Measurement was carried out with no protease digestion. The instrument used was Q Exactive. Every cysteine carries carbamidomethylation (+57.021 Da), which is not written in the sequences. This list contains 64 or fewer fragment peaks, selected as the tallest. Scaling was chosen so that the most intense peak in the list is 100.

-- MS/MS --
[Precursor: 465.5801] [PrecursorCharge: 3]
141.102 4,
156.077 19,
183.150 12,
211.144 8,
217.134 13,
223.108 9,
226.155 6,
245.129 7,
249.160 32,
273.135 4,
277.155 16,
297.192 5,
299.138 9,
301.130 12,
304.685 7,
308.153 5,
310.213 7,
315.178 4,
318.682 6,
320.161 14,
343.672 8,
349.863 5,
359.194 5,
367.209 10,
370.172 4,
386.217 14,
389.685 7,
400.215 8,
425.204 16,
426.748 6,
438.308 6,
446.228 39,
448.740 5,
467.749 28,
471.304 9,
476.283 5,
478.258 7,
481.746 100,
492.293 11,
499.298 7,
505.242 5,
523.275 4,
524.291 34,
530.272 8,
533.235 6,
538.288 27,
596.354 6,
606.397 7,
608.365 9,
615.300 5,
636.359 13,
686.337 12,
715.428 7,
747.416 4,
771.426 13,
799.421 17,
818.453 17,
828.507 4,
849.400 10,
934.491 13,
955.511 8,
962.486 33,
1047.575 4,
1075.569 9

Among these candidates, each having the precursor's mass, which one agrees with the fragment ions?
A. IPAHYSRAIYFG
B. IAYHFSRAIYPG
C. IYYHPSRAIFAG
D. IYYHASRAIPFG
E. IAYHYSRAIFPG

It's D: IYYHASRAIPFG. Matched b and y ions: 3 for A, 0 for B, 4 for C, 12 for D and 7 for E.

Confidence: firm
Fragment annotation: 183.150: int IP-CO; 211.144: int IP; 217.134: int PF-CO; 223.108: y2; 245.129: int PF; 249.160: a2; 273.135: int YH-CO; 277.155: b2; 301.130: int YH; 315.178: int ASR; 320.161: y3; 386.217: int ASRA; 446.228: b7²⁺; 478.258: y9²⁺; 481.746: b8²⁺; 538.288: b9²⁺; 747.416: y7; 818.453: y8; 934.491: a8; 955.511: y9; 962.486: b8; 1047.575: a9; 1075.569: b9